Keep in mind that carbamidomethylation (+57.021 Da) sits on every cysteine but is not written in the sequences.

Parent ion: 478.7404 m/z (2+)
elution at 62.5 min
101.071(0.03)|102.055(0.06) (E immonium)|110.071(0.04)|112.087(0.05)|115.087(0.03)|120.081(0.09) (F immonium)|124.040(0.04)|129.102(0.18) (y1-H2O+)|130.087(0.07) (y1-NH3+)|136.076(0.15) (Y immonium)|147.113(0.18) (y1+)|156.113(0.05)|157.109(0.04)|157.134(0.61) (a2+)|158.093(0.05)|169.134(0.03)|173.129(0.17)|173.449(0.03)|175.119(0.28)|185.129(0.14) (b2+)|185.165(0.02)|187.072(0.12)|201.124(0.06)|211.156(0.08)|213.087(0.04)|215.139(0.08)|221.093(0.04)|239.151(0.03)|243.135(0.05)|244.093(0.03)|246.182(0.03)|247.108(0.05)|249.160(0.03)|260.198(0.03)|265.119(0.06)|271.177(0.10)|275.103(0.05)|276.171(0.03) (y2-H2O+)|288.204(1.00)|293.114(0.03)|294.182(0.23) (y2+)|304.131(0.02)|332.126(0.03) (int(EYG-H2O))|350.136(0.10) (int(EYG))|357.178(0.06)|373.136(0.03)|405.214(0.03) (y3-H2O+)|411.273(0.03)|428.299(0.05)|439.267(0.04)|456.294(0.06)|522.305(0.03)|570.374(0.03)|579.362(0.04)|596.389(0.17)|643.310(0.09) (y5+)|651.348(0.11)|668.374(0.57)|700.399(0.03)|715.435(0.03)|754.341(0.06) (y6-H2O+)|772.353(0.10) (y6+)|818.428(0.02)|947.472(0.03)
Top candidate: AIEYGEFK - secure
Monoisotopic mass: 955.4651 Da
Error: +1.2 ppm
Share of listed intensity explained: 34%
Backbone bonds with an ion: 4 of 7
Taxon: Fusobacterium nucleatum

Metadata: Sample organism: Fusobacterium nucleatum subsp. nucleatum ATCC 23726. Sample conditions: strain: ATCC 23726; material: cells; genome: NZ_CP028109.1. Proteins were proteolysed with trypsin. Fragmentation: HCD; instrument: Orbitrap Fusion.